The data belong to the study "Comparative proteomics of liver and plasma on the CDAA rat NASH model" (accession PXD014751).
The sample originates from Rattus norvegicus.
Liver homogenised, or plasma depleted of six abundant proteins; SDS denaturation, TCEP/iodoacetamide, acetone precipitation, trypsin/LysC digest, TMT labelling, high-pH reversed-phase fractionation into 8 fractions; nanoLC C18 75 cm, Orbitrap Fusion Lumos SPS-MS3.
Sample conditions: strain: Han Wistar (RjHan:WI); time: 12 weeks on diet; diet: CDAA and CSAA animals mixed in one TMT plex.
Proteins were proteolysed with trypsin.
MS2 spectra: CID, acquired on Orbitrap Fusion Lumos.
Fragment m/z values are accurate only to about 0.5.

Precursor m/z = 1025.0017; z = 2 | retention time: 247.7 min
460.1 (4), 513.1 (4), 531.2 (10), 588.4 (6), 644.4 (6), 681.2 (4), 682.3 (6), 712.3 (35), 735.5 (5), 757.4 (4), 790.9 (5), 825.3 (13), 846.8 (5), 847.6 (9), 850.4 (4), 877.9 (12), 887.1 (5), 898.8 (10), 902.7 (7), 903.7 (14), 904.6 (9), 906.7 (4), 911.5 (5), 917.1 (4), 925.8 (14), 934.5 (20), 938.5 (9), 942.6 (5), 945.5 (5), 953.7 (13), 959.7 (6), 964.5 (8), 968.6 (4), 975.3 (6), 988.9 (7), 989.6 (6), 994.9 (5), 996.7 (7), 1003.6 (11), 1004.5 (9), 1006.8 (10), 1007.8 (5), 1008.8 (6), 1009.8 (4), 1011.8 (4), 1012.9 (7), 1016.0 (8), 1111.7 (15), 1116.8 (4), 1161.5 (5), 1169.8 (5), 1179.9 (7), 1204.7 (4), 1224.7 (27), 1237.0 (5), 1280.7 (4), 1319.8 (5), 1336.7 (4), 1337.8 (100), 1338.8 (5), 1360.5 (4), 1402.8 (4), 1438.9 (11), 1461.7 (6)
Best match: (tmt)-SGTIFDNFLITNDEAY
Reliability: 0.99
Calculated monoisotopic mass: 2047.9941 Da
Residues whose order the peaks leave open: S1-I4, N12-Y16
Peak labels: 588.4 -> b4; 712.3 -> y6; 735.5 -> b5; 825.3 -> y7; 850.4 -> b6; 938.5 -> y8; 964.5 -> b7; 1016.0 -> precursor-H2O^2; 1111.7 -> b8; 1224.7 -> b9; 1319.8 -> b10-H2O; 1337.8 -> b10; 1338.8 -> b10+i; 1438.9 -> b11; 1461.7 -> y12